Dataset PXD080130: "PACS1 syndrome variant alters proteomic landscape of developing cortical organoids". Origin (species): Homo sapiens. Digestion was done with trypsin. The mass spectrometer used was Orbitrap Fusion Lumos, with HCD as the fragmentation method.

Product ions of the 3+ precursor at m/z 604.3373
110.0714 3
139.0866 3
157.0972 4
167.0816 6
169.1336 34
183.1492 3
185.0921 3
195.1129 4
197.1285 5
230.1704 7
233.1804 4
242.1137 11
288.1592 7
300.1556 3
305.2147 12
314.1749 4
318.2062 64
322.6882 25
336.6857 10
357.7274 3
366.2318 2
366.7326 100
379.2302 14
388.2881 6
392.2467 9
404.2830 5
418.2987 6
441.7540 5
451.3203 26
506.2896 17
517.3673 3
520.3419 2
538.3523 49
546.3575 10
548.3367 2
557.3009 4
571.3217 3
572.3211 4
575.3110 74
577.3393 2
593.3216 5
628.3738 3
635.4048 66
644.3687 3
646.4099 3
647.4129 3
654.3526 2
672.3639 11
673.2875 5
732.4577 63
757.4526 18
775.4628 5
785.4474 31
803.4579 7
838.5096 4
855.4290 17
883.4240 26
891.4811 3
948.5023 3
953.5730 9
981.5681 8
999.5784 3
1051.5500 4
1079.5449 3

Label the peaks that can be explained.
y1	451.3203
y2	538.3523
y3	635.4048
y3++	318.2062
y4	732.4577
y4++	366.7326
b1	392.2467
b2	506.2896
b3	673.2875
b5	883.4240
b7	1079.5449
y2-H2O	520.3419
y4-H2O++	357.7274
b3-H3PO4	575.3110
b4-H3PO4	672.3639
b5-H3PO4	785.4474
b7-H3PO4	981.5681
a5	855.4290
a7	1051.5500
PS-CO internal	157.0972
PS-H2O internal	167.0816
PV-CO internal	169.1336
PS internal	185.0921
PP internal	195.1129
PV internal	197.1285
tag ion	305.2147

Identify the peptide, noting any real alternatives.
[TMTpro]-SNS[Phospho]PLPVPPSK[TMTpro]
ID confidence: almost certain